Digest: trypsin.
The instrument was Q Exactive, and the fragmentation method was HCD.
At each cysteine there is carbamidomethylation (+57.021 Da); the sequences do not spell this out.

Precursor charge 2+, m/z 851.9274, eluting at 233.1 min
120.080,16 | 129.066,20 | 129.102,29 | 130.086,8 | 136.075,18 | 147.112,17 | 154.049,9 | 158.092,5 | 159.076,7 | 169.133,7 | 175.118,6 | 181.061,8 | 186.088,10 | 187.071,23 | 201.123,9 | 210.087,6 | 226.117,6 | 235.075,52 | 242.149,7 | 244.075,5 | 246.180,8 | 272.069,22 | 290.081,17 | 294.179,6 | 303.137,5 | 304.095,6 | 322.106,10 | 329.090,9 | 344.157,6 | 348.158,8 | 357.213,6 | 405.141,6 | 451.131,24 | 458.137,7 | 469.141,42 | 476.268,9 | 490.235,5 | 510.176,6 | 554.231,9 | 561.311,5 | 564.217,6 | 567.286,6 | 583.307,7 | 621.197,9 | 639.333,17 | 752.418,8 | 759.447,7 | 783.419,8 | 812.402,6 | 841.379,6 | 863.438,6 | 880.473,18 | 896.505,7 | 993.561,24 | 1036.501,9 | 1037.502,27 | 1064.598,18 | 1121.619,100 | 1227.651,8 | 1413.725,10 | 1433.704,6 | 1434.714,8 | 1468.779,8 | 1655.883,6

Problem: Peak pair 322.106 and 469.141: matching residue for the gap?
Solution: A difference of 147.035 is observed; it matches methionine (M) with oxidation, residue mass 147.035.

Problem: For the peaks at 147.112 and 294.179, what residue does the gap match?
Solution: Observed 147.067, residue mass 147.068, matched to phenylalanine (F).

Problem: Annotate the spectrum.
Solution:
m/z 147.112: y1
m/z 294.179: y2
m/z 583.307: y5
m/z 783.419: y7
m/z 896.505: y8
m/z 1121.619: y10
m/z 561.311: y10++
m/z 1468.779: y13
m/z 235.075: b2
m/z 322.106: b3
m/z 469.141: b4
m/z 129.102: y1-H2O
m/z 130.086: y1-NH3
m/z 304.095: b3-H2O
m/z 405.141: b4-CH4SO
m/z 451.131: b4-H2O
m/z 564.217: b5-H2O
m/z 348.158: internal-SM(+15.99)I
m/z 120.080: imm. F

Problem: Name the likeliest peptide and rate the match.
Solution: {"SM(+15.99)SM(+15.99)IPQISLSTTFK": "firm, 99%"}

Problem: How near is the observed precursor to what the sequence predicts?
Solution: A theoretical m/z of 851.9231 puts the error at +5.0 ppm.

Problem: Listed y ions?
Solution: y1, y2, y5, y7, y8, y10 and y13.

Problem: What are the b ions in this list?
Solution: b2, b3 and b4.

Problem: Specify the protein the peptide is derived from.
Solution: cystathionine gamma-lyase (TRIADDRAFT_36312, B3S3W7, Trichoplax adhaerens), residues 23 to 37.